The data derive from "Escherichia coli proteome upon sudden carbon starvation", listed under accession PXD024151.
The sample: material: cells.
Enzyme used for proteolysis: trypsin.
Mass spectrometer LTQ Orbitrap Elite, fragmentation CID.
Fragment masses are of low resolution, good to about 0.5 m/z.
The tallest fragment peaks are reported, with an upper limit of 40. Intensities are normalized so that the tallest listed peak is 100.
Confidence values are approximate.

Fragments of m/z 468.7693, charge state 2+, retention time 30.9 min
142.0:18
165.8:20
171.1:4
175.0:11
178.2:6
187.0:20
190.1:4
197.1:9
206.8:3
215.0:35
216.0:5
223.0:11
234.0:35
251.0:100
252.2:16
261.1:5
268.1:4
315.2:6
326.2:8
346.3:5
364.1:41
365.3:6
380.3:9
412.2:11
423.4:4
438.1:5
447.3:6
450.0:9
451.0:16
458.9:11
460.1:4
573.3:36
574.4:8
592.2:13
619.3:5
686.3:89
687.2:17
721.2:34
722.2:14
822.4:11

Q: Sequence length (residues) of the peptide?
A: Peptide length = 8 residues.

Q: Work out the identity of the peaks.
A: 175.0 = y1 +R, 573.3 = y5, 686.3 = y6 +L, 412.2 = y7^2 +H, 251.0 = b2 +IH, 364.1 = b3 +L, 346.3 = b3-18, 447.3 = b4-18, 223.0 = a2, 365.3 = b3 iso1, 574.4 = y5 iso1, 687.2 = y6 iso1

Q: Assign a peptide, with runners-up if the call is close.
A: IHLTPAER [almost certain]

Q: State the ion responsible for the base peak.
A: m/z 251.0 is assigned as b2, that is, the first 2 residues (IH), charge 1+.

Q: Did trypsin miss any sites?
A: None present.